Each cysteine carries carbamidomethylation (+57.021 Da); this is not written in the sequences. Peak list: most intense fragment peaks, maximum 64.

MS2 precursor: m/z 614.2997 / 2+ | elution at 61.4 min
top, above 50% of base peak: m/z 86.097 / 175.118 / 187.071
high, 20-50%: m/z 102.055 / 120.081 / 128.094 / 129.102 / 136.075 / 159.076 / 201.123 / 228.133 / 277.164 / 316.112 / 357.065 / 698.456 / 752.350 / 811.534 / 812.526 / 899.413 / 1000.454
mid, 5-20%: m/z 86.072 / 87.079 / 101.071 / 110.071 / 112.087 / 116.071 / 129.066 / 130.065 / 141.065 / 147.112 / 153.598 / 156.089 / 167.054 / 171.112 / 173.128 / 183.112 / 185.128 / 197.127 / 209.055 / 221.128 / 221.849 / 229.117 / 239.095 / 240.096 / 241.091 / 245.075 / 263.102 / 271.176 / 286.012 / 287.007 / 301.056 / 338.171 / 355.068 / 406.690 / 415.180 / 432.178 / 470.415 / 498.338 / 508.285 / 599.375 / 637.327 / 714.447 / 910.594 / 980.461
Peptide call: GAVTFDEVSFR
Est. probability: 0.99
Modified residues: none
Precursor error: -6.8 ppm
Backbone bonds with an ion: 7 of 10
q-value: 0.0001
Protein's organism: Nitrospira moscoviensis
Observed mass: 1226.585 Da
Residues the ladder does not order: G1-A2, V8-F10
Fragment matches:
mz,ion
175.118,y1
508.285,y4
637.327,y5
752.350,y6
899.413,y7
1000.454,y8
129.066,b2
228.133,b3
101.071,a2
102.055,imm E
112.087,imm R-17
120.081,imm F
Another precursor seems to contribute: ADEVIVTPLIR (2+), giving b2 187.071, b3 316.112, b4 415.180, y4 498.338, y6 698.456, y7 811.534

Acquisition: The sample under study is from Nitrospira moscoviensis. The sample was digested using trypsin. Data acquired on Q Exactive.